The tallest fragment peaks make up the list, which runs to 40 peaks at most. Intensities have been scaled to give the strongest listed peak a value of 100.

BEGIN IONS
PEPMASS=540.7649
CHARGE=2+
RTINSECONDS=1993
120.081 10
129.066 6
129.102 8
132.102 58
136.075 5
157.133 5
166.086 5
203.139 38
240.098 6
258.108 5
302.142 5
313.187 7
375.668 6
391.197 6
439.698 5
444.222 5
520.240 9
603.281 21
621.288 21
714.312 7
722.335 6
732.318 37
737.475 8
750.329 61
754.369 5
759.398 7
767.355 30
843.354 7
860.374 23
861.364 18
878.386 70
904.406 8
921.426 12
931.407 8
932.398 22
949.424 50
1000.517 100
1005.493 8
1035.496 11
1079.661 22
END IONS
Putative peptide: KFDETEQAL (prob. 0.99)
Mods: none | Calculated mass: 1079.5135 Da | Precursor mass error: +1.6 ppm | Share of listed intensity explained: 67% | From protein: Probable ATP-dependent RNA helicase DDX46 (DDX46, Q7L014) | Position in protein: 779-787 | Organism: Homo sapiens | Precursor neutral mass: 1079.515 Da
Ions assigned:
y1+ 132.102
y2+ 203.139
b3+ 391.197
b4+ 520.240
b5+ 621.288
b6+ 750.329
b6++ 375.668
b7+ 878.386
b7++ 439.698
b8+ 949.424
y3-H2O+ 313.187
b5-H2O+ 603.281
b5-H2O++ 302.142
b6-H2O+ 732.318
b7-H2O+ 860.374
b7-NH3+ 861.364
b8-H2O+ 931.407
b8-NH3+ 932.398
a6+ 722.335
a8+ 921.426
EQ-H2O internal 240.098
EQ internal 258.108
imm(F) 120.081

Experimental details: Sampled organism(s): Homo sapiens. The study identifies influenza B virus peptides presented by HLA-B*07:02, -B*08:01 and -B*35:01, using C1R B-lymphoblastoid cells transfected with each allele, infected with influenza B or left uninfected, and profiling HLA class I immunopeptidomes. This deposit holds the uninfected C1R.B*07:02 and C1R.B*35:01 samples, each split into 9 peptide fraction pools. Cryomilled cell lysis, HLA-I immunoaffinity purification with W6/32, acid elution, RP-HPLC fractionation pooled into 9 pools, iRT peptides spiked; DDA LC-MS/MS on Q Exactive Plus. Experimental condition: strain: C1R.B*07:02; material: B-lymphoblastoid cells; genotype: transfected with HLA-B*07:02; treatment: uninfected; extract: HLA class I peptides immunopurified with W6/32 antibody; fraction: pool 2. Digestion enzyme: none used.